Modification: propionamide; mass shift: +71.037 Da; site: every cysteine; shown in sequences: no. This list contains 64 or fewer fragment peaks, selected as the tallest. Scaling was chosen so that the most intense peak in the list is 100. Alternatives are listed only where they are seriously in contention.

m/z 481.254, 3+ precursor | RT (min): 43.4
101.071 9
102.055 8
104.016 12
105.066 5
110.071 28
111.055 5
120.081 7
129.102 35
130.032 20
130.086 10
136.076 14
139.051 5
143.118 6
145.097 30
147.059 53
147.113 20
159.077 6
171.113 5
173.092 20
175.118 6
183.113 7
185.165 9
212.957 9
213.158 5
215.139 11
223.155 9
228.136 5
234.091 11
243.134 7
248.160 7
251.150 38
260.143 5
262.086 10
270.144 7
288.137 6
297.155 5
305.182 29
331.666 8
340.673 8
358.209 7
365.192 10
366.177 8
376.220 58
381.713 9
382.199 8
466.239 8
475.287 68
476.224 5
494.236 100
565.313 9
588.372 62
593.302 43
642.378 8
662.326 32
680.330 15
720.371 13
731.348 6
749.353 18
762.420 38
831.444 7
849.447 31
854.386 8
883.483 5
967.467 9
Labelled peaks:
494.236 b5+
475.287 y5+
588.372 y6+
376.220 y4+
593.302 b6+
251.150 b2+
762.420 y7+
129.102 y1-H2O+
662.326 b7-H2O+
849.447 y8+
305.182 y3+
110.071 immonium H
147.113 y1+
680.330 b7+
234.091 internal SC-CO
365.192 b4+
130.086 y1-NH3+
262.086 internal SC
967.467 b9+
223.155 a2+
565.313 a6+
381.713 y7++
185.165 internal LV-CO
854.386 b8+
331.666 b7-H2O++
466.239 a5+
340.673 b7++
102.055 immonium E
358.209 y4-H2O+
831.444 y8-H2O+
248.160 y2+
143.118 internal LG-CO
159.077 internal GT
288.137 internal CL
260.143 internal CL-CO
213.158 internal LV
297.155 b6++
476.224 b5-H2O+
228.136 internal LGG
171.113 internal LG
Interpretation: HLGGEVSCLVAGTK
Certainty: 0.99
Chemical formula: C61H104N18O20S
Calculated monoisotopic mass: 1440.7395 Da
Bond coverage: 11 of 13
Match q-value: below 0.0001
Protein: Electron transfer flavoprotein subunit alpha, mitochondrial (ETFA, Q2KJE4)
Protein's organism: Bos taurus
Precursor neutral mass: 1440.740 Da

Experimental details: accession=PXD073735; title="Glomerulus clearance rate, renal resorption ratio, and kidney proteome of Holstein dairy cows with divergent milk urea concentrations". The biological material was derived from Bos taurus. Experimental condition: strain: German Holstein; material: kidney cortex and medulla; medium: total mixed ration, 15% crude protein. The digestion used trypsin. Instrument of acquisition: Q Exactive HF.